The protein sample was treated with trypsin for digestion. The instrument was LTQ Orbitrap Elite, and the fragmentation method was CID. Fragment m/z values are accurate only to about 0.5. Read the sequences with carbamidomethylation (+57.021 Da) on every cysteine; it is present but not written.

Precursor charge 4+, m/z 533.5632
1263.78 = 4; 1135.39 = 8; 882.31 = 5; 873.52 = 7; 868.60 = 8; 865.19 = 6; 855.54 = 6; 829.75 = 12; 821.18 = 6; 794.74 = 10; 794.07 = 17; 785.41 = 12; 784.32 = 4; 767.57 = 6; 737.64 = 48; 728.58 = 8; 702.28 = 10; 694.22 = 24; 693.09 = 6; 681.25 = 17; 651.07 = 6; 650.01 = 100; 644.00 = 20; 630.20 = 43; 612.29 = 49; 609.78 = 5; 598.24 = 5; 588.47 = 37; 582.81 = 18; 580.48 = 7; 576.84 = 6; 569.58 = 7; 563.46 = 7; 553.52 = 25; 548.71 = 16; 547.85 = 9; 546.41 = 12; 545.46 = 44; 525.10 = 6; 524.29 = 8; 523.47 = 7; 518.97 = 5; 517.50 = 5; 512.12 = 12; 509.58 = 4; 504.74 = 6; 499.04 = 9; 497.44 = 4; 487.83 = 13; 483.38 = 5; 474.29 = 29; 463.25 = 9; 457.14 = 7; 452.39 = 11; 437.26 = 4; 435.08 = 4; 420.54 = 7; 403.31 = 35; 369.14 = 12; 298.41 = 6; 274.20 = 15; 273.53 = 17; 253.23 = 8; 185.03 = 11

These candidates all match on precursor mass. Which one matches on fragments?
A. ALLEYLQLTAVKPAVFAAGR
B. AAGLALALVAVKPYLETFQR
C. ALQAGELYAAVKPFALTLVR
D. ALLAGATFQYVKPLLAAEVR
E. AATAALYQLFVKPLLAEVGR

D, ALLAGATFQYVKPLLAAEVR.

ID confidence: 0.99
Annotation:
y(2) 274.20
y(3) 403.31
y(4) 474.29
y(5) 545.46
y(5)^2+ 273.53
y(8) 868.60
y(9)^2+ 499.04
y(10)^2+ 548.71
y(11)^2+ 630.20
y(11)^3+ 420.54
y(12)^2+ 694.22
y(12)^3+ 463.25
y(13)^2+ 767.57
y(13)^3+ 512.12
y(15)^3+ 569.58
y(16)^2+ 882.31
y(16)^3+ 588.47
y(17)^3+ 612.29
y(18)^3+ 650.01
b(2) 185.03
b(3) 298.41
b(4) 369.14
b(6) 497.44
b(7) 598.24
b(9) 873.52
b(10)^2+ 518.97
b(11) 1135.39
b(12) 1263.78
b(13)^2+ 681.25
b(14)^2+ 737.64
b(15)^2+ 794.07
b(16)^2+ 829.75
b(17)^2+ 865.19
b(7)-H2O 580.48
b(9)-H2O 855.54
b(14)-H2O^2+ 728.58
b(15)-H2O^2+ or b(15)-NH3^2+ 785.41
y(5) 13C 546.41